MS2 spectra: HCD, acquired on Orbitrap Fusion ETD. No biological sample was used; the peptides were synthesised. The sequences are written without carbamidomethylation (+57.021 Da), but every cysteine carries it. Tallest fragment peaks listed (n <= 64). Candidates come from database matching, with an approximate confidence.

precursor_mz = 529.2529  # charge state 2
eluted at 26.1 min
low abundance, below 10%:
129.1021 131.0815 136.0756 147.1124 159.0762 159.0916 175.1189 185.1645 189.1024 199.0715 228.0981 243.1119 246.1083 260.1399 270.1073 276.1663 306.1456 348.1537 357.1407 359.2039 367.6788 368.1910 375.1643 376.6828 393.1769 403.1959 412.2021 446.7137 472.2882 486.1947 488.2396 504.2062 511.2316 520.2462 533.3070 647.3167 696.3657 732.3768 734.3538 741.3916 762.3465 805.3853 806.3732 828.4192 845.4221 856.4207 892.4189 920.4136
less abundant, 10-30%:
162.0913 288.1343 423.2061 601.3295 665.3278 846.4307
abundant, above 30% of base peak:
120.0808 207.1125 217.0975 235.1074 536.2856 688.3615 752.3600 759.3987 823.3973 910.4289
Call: FSASELM(+15.99)TR
Estimated probability: 99%
Elemental formula: C44H72N12O16S; Monoisotopic mass: 1056.4910 Da; Precursor error: +0.2 ppm; Matched intensity: 92%; Bond coverage: 8 of 8; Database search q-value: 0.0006; Residues the ladder does not order: none
Peak annotations: y1 175.12, y2 276.17, y3 423.21, y4 536.29, y5 665.33, y6 752.36, y6^2 376.68, y7 823.40, y7^2 412.20, y8 910.43, b2 235.11, b3 306.15, b4 393.18, y3-64 359.20, y4-64 472.29, y5-64 601.33, y5-18 647.32, y6-64 688.36, y6-18 734.35, y6-18^2 367.68, y7-64 759.40, y7-18 805.39, y7-17 806.37, y7-18^2 403.20, y8-64 846.43, y8-18 892.42, y8-18^2 446.71, b2-18 217.10, b3-18 288.13, b4-18 375.16, b5-18 504.21, a2 207.11, precursor-18^2 520.25, internal SA-28 131.08, internal SA 159.08, internal SAS-18 228.10, internal SAS 246.11, imm. F 120.08